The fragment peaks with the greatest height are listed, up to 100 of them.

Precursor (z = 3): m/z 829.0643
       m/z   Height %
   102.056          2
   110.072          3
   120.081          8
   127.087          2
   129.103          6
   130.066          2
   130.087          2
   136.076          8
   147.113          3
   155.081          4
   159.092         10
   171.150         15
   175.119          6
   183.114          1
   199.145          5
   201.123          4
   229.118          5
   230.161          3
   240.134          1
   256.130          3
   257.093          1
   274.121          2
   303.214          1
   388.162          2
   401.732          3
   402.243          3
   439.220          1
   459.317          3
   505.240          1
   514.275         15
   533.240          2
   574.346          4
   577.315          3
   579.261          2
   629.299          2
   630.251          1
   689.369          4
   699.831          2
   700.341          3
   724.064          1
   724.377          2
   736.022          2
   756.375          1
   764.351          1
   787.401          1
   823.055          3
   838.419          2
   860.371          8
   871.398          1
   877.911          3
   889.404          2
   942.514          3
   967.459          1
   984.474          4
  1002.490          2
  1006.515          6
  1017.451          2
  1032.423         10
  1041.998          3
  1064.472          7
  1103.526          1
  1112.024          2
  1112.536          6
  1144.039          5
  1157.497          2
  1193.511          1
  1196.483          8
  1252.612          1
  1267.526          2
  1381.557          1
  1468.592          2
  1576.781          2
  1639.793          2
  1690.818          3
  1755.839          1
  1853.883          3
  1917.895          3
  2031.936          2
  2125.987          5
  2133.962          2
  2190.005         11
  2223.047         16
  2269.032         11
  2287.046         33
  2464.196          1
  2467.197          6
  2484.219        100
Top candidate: VVPGTNYNLEIQC(triox)GM(ox)IDDRRK
Est. probability: 0.90
Could also be: n/a
Formula: C102H169N31O37S2 | Calculated mass: 2484.1737 Da | Bonds covered: 15 of 20 | Source protein: Sodium stibogluconate resistance protein (Tb07.27E10.660, Q57ZF5) | Taxon: Trypanosoma brucei | Stretches of unproven order: G4-T5, N8-L9, I11-Q12, G14-M15
Annotation:
y1	147.113
y2	303.214
y3	459.317
y3(2+)	230.161
y4	574.346
y5	689.369
y6(2+)	401.732
y8	1006.515
y9	1157.497
y9(2+)	579.261
y11(2+)	699.831
y12(2+)	764.351
y14(2+)	877.911
y15	1917.895
y16	2031.936
y18	2190.005
y19	2287.046
y19(2+)	1144.039
b2	199.145
y1-H2O	129.103
y1-NH3	130.087
y8-CH4SO	942.514
y13-CH4SO	1576.781
y14-CH4SO	1690.818
y15-CH4SO	1853.883
y19-CH4SO	2223.047
y19-H2O	2269.032
a2	171.150
precursor-H2O(3+)	823.055
PGT internal	256.130
NYNL internal	505.240
PGTNY internal	533.240
immonium E	102.056
immonium Y	136.076

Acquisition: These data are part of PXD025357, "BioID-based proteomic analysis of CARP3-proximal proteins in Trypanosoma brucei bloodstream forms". Sample from Trypanosoma brucei. Recorded for this sample: material: cells; time: bloodstream form. Protease for the digest: trypsin. The measurements were made on Q Exactive. The peak lists were processed by MaxQuant, which moves fragments of known charge to their 1+ m/z.